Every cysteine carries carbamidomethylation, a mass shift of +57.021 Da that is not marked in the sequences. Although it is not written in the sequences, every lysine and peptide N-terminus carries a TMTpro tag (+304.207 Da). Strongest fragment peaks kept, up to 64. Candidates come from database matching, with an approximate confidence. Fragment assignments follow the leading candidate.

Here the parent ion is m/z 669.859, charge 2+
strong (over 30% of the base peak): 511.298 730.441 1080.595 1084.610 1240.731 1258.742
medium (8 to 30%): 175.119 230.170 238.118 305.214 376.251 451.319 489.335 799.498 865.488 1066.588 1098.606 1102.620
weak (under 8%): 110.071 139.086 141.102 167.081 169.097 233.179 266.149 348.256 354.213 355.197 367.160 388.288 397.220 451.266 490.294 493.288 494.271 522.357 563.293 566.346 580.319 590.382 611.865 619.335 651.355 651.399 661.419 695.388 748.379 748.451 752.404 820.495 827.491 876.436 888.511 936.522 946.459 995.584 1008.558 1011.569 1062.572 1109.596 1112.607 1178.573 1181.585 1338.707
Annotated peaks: 175.119 is y(1) +R, 511.298 is y(5), 376.251 is b(1) +A, 489.335 is b(2) +L, 590.382 is b(3) +T, 661.419 is b(4) +A, 397.220 is y(4)-17, 494.271 is y(5)-17, 580.319 is y(6)-98, 651.355 is y(7)-98, 752.404 is y(8)-98, 865.488 is y(9)-98, 730.441 is b(5)-98, 827.491 is b(6)-98, 995.584 is b(8)-98, 348.256 is a(1), 1338.707 is precursor, 266.149 is int. PPA, 305.214 is intact tag
ID: ALTAS(ph)PPAAR, 99%
Modifications: phosphorylation on S5; Backbone bonds with an ion: 6 of 9; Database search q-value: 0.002; From protein: SH3 and multiple ankyrin repeat domains protein 1 (Shank1, Q9WV48); Residues: 1438-1447; Precursor neutral mass: 1337.703 Da; Order not fixed by the main ion series: P6-A9

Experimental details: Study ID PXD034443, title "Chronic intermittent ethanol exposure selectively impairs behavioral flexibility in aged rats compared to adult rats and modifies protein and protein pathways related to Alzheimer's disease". Organism(s): Rattus norvegicus. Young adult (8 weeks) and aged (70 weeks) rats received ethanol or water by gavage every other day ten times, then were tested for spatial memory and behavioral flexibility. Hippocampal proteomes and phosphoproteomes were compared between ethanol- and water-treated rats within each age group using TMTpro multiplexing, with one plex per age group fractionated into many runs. Experimental condition: material: hippocampus; time: aged (70 weeks old at start); extract: phosphopeptide enrichment; tmt mix: ethanol gavage and water gavage rats; fraction: 11. Protein cleavage by trypsin. Instrument | Q Exactive HF.